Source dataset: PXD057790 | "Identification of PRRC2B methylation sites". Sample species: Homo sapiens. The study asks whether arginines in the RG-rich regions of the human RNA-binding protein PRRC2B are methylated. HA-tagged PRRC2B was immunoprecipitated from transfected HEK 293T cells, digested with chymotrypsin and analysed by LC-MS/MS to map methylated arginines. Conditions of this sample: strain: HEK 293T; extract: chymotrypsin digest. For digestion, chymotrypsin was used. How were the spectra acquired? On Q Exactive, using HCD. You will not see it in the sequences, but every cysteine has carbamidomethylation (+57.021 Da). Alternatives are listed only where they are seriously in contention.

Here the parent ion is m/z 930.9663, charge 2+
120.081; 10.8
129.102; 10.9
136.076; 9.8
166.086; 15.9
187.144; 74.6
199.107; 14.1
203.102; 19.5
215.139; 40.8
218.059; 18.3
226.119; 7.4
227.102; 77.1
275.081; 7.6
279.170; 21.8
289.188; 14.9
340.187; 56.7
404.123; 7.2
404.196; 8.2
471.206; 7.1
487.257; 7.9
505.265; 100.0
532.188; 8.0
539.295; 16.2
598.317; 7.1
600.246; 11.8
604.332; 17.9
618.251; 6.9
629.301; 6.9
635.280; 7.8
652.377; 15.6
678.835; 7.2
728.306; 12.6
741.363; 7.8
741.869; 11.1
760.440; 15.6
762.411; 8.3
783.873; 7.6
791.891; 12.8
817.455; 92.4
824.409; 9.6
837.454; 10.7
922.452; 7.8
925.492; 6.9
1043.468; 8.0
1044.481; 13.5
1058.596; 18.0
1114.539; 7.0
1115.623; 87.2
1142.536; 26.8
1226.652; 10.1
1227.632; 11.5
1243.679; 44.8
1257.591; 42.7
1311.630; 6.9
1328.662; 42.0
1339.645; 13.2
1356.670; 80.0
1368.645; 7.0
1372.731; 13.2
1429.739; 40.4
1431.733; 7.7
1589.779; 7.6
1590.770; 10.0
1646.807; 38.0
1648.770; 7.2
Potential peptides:
- TLGCGEQGQLGRVPELF	0.99
Modified residues: only the fixed ones | Chemical formula: C80H129N23O26S | Share of listed intensity explained: 77% | Organism: Homo sapiens | Order not fixed by the main ion series: T1-L2, Q9-L10, P14-E15
Matched peaks: {"y(4)": 505.265, "y(7)": 817.455, "y(10)": 1115.623, "b(13)": 1356.670, "PE internal": 227.102, "a(2)": 187.144, "PEL internal": 340.187, "y(11)": 1243.679, "b(12)": 1257.591, "b(2)": 215.139, "y(13)": 1429.739, "y(15)": 1646.807, "y(2)": 279.170, "GC internal": 218.059, "y(9)": 1058.596, "y(5)": 604.332, "y(1)": 166.086, "y(6)": 760.440, "PE-CO internal": 199.107, "b(10)": 1044.481, "b(13)-NH3": 1339.645, "y(12)": 1372.731, "b(15) 2+": 791.891, "b(7)-H2O": 728.306, "b(6)-H2O": 600.246, "Imm-F": 120.081, "y(11)-NH3": 1226.652, "y(14) isotope": 1590.770, "y(4)-H2O": 487.257, "precursor-NH3 2+": 922.452, "y(14)": 1589.779, "GCG internal": 275.081, "GCGE internal": 404.123, "b(13) 2+": 678.835, "b(5)-H2O": 471.206, "b(12) 2+": 629.301, "b(6)": 618.251}